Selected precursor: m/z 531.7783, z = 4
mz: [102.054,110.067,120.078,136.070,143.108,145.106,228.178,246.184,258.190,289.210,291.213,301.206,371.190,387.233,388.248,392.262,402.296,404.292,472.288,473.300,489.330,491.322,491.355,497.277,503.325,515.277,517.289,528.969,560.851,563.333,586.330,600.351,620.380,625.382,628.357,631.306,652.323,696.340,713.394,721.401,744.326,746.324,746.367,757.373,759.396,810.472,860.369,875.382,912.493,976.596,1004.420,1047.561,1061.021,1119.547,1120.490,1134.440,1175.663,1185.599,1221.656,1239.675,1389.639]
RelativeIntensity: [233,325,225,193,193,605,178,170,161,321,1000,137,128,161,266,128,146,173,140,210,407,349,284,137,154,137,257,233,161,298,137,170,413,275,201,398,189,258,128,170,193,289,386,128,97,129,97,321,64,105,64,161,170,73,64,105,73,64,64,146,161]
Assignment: [iTRAQ4plex]-IEEDDEEDK[iTRAQ4plex]IESLK[iTRAQ4plex], 99%
Calculated mass: 2123.0847 Da
Bond coverage: 11 of 13
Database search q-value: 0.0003
Order not shown by the fragments: E3-D4, K9-I10
Labelled peaks: 102.054 -> Imm-E, 258.190 -> b1, 291.213 -> y1, 387.233 -> b2, 404.292 -> y2, 491.322 -> y3, 503.325 -> y6^2+, 560.851 -> y7^2+, 620.380 -> y4, 631.306 -> b4, 746.324 -> b5, 875.382 -> b6, 1004.420 -> b7

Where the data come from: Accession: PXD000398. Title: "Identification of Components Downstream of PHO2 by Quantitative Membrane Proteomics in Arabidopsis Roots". The sample material stems from Arabidopsis thaliana. Sample conditions: material: root; fraction: SCX fraction 48. Protein cleavage by trypsin. The peptides were measured on TripleTOF 5600.